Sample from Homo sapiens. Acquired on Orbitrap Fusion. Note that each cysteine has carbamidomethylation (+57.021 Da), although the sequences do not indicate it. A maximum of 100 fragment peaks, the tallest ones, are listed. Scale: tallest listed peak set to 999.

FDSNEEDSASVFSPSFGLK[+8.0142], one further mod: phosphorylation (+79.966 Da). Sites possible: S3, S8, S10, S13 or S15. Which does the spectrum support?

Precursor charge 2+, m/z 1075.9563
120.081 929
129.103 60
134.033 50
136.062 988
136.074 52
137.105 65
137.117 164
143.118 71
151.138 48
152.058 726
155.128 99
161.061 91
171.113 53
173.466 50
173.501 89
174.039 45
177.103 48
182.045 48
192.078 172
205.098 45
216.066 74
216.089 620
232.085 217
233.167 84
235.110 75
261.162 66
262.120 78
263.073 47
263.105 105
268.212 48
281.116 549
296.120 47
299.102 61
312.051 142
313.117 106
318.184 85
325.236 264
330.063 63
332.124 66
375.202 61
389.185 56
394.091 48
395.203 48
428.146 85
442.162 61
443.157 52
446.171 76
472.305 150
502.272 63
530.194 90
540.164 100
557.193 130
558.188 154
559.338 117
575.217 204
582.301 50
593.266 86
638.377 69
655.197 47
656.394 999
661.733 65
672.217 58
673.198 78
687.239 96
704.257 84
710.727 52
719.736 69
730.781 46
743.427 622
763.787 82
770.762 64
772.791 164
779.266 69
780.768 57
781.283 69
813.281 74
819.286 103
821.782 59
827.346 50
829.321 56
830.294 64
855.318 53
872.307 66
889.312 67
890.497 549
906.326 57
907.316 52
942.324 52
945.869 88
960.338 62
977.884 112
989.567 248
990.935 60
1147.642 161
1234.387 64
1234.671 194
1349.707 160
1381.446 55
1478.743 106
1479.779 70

Ion evidence (y12 at 1234.671, y13 at 1349.707 and y14 at 1478.743) fits S3, not S8. It is S3, and not S10, that fits y11 at 1147.642, y12 at 1234.671 and y13 at 1349.707. When tested against y7 at 743.427, y8 at 890.497 and y9 at 989.567, the placement at S3 holds and the placement at S13 does not. Localized to S3: FDS[+79.9663]NEEDSASVFSPSFGLK[+8.0142].

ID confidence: confident
Ion assignments:
120.081,F immonium
137.117,y1-18
143.118,int GL-28
155.128,y1
171.113,int GL
177.103,int FG-28
205.098,int FG
235.110,a2
263.105,b2
268.212,y2
318.184,int FGL
325.236,y3
332.124,b3-98
389.185,int PSFG
446.171,b4-98
472.305,y4
502.272,int PSFGL
559.338,y5
575.217,b5-98
638.377,y6-18
656.394,y6
673.198,b5
704.257,b6-98
743.427,y7
819.286,b7-98
890.497,y8
906.326,b8-98
907.316,b8-98 isotope
989.567,y9
1147.642,y11
1234.671,y12
1349.707,y13
1478.743,y14